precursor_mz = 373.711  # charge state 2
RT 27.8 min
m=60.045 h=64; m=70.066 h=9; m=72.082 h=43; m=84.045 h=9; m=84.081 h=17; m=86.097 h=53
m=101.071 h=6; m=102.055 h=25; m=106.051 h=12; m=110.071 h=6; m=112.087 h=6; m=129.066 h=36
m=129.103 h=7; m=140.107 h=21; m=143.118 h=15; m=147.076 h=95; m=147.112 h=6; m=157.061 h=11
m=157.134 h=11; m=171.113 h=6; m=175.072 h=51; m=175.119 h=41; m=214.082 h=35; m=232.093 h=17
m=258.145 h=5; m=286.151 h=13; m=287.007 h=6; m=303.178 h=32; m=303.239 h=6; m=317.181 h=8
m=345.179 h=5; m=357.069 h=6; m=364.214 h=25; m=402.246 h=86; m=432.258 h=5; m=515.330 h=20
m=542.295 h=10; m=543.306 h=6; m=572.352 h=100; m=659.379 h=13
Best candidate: SSGLVQR - 99%
Elemental formula: C30H55N11O11
Intensity explained: 77%
Bonds covered: 6 of 6
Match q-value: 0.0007
Organism: Homo sapiens
Residues whose order the peaks leave open: none
Matched peaks: {"y1": 175.119, "y2": 303.178, "y3": 402.246, "y4": 515.330, "y5": 572.352, "y6": 659.379, "b2": 175.072, "b3": 232.093, "b4": 345.179, "y2-NH3": 286.151, "b2-H2O": 157.061, "b3-H2O": 214.082, "a1": 60.045, "a2": 147.076, "a4": 317.181, "internal-GL-CO": 143.118, "internal-GL": 171.113, "internal-SGL": 258.145, "V immonium": 72.082, "Q-NH3 immonium": 84.045, "L/I immonium": 86.097, "Q immonium": 101.071, "R-NH3 immonium": 112.087}

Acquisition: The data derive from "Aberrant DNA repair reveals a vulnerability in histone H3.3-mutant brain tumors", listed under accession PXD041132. Sample source (organism): Homo sapiens. Sample conditions: strain: U2OS; material: cells (histone gel bands from total extract). Digest: trypsin. Instrument used: Q Exactive HF. Fragmentation used: HCD.